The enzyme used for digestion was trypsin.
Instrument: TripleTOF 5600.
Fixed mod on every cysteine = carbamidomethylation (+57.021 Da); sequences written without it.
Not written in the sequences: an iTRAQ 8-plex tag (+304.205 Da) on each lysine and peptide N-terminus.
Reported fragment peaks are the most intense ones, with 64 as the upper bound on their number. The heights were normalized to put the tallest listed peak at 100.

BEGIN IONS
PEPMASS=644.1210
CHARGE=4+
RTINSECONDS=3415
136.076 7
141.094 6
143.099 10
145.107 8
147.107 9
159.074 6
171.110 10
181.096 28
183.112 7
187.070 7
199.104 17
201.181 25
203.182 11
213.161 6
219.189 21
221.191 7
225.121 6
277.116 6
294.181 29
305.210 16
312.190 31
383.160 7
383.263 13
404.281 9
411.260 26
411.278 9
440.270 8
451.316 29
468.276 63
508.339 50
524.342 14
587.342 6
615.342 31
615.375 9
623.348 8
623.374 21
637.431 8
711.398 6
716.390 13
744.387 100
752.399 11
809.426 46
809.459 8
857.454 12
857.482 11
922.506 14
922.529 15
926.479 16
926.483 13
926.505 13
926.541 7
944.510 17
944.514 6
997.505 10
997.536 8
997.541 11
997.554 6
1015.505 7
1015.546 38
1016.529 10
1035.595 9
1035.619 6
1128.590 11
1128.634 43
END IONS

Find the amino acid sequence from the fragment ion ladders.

Precursor record: m/z 644.1210 | charge 4+ | neutral mass 2572.455 Da.

y-ion ladder, read starting at the C-terminus, from H2O plus a proton (19.018):
y1 451.316: +432.298 = K(+304.21)
y2 508.339: +57.023 = G
y3 623.374: +115.035 = D
y4 752.399: +129.025 = E
y5 809.426: +57.027 = G
y6 922.506: +113.080 = L/I
y7 1035.595: +113.089 = L/I
Between the last y ion and the whole peptide (MH+): 1537.87 = a gap that this step does not resolve

b ladder (N-terminus first), start = proton (1.007):
b1 468.276: +467.269 = Y with the terminal +304.21
b2 615.342: +147.066 = F
b3 744.387: +129.045 = E
b4 857.482: +113.095 = L/I
b5 944.510: +87.028 = S
b6 1015.546: +71.036 = A
b7 1128.634: +113.088 = L/I

b 1128.634 plus y 1035.595 differs from the neutral mass plus two protons by 410.24 = a gap that this step does not resolve

Together the steps give YFELSAL{410.24}LLGEDGK, with each open stretch written as its mass. L is written for L/I.

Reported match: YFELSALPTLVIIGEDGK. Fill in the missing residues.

- PTLV: calculated 410.253, observed 410.24
Its calculated mass is 2572.461 Da, and the precursor gives 2572.455.

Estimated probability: 99%
What each peak is: 451.316 [y1], 508.339 [y2], 623.374 [y3], 312.190 [y3++], 752.399 [y4], 809.426 [y5], 922.506 [y6], 1035.595 [y7], 468.276 [b1], 615.342 [b2], 744.387 [b3], 857.482 [b4], 944.510 [b5], 1015.546 [b6], 1128.634 [b7], 615.375 [y9-H2O++], 926.483 [b5-H2O], 997.536 [b6-H2O], 587.342 [a2], 716.390 [a3], 187.070 [int GE], 213.161 [int LV], 277.116 [int FE], 383.263 [int VIIG], 411.260 [int PTLV], 524.342 [int PTLVI], 637.431 [int PTLVII], 136.076 [immonium Y], 305.210 [whole tag]